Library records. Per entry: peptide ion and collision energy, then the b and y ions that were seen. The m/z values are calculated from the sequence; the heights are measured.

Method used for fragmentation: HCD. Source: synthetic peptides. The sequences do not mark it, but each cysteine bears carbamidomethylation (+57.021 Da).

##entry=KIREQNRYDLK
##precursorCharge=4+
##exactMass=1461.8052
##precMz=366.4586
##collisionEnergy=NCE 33
ProductMz I annotation
147.113 100 y1
260.197 76 y2
445.577 26 y10+++
602.315 19 b9++
385.219 12 b6++
242.186 11 b2
375.224 5 y3
401.879 4 b9+++
439.574 4 b10+++
404.719 3 y6++
407.883 3 y9+++
544.802 2 b8++
769.432 2 b6
463.270 1 b7++
363.537 1 b8+++
347.698 1 y5++
468.749 1 y7++
328.198 1 b5++

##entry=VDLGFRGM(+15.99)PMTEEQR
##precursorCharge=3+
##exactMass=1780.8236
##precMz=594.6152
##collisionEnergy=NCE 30
ProductMz I annotation
784.371 100 y13++
841.885 79 y14++
727.829 76 y12++
662.310 40 y5
215.103 32 b2
890.404 23 y7
303.178 15 y2
699.319 14 y11++
892.435 12 b8
793.351 11 y6
561.263 11 y4
445.705 10 y7++
432.220 6 y3
175.119 6 y1
446.721 6 b8++
328.187 2 b3
625.784 2 y10++
495.247 1 b9++

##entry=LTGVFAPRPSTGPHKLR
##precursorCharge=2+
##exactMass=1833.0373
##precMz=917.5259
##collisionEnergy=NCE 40
ProductMz I annotation
175.119 100 y1
992.564 61 y9
215.139 36 b2
272.160 32 b3
895.511 30 y8
1184.642 24 b12
773.928 21 b15++
371.229 21 b4
288.203 18 y2
623.362 17 y11++
707.431 15 y6
416.298 13 y3
650.410 12 y5
496.785 12 y9++
842.488 11 b8
448.259 10 y8++
808.479 8 y7
1418.754 8 b14
658.881 7 y12++
589.334 7 b6
518.297 6 b5
1546.849 5 b15
709.881 4 b14++
732.415 3 y13++
553.357 3 y4
1281.695 3 b13
1659.933 3 b16
592.825 3 b12++
810.460 3 y15++
1245.717 3 y11
860.984 3 y16++
641.351 2 b13++
1026.573 2 b10
781.949 2 y14++
1127.621 2 b11

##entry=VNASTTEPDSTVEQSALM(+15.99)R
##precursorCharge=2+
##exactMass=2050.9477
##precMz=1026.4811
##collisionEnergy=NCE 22
ProductMz I annotation
1349.637 100 y12
703.326 31 b7
1478.679 12 y13
1579.727 11 y14
919.925 9 y17++
850.409 9 y7
949.477 6 y8
675.322 6 y12++
593.308 5 y5
1680.775 5 y15
175.119 5 y1
1050.525 5 y9
506.276 5 y4
285.156 4 b3